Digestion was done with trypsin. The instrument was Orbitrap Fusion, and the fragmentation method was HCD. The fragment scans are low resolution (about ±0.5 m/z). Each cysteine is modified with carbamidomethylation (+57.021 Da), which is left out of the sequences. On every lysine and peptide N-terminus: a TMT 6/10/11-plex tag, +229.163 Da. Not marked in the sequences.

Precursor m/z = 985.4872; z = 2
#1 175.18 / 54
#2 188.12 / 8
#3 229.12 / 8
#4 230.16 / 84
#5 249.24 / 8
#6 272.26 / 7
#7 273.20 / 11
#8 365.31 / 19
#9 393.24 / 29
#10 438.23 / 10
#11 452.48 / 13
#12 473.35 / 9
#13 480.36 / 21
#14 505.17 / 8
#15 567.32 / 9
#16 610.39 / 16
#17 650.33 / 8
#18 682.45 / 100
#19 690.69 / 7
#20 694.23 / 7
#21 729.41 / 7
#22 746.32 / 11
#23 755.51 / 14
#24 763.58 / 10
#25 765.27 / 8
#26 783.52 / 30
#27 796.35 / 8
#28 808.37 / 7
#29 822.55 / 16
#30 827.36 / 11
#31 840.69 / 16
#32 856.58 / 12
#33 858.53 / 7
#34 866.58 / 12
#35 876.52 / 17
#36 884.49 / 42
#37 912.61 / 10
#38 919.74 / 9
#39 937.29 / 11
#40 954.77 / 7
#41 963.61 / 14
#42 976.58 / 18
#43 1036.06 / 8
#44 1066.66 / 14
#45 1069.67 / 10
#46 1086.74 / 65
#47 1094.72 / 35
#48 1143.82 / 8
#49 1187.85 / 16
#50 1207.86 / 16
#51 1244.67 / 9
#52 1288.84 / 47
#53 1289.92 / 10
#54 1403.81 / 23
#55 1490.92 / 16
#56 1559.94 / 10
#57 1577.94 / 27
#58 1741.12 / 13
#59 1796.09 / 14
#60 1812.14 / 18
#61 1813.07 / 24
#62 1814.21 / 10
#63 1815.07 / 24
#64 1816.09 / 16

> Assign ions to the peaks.
y1 +R at 175.18, y4 +SQD at 505.17, y7 +NGS at 763.58, y8 +L at 876.52, y10 +PL at 1086.74, y11 +T at 1187.85, y12 +T at 1288.84, y13 +D at 1403.81, y14 +S at 1490.92, y15 +S at 1577.94, b1 +Y at 393.24, b2 +S at 480.36, b3 +S at 567.32, b4 +D at 682.45, b5 +T at 783.52, b6 +T at 884.49, b8 +PL at 1094.72, b9 +L at 1207.86, b15 at 1796.09, y2-H2O at 272.26, y2-NH3 at 273.20, y8-H2O at 858.53, y10-NH3 at 1069.67, y15-H2O at 1559.94, b5-H2O at 765.27, b6-H2O at 866.58, b7-H2O at 963.61, a1 at 365.31, a2 at 452.48, a5 at 755.51, a6 at 856.58, a8 at 1066.66, y14^2+ or y7-NH3 at 746.32, p-H2O^2+ at 976.58, y12 iso1 at 1289.92

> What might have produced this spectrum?
YSSDTTPLLNGSSQDR (very strong)

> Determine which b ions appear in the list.
b1, b2, b3, b4, b5, b6, b8, b9 and b15.

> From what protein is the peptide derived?
Golgi SNAP receptor complex member 1 (GOSR1, O95249), residues 50 to 65.

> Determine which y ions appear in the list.
y1, y4, y7, y8, y10, y11, y12, y13, y14 and y15.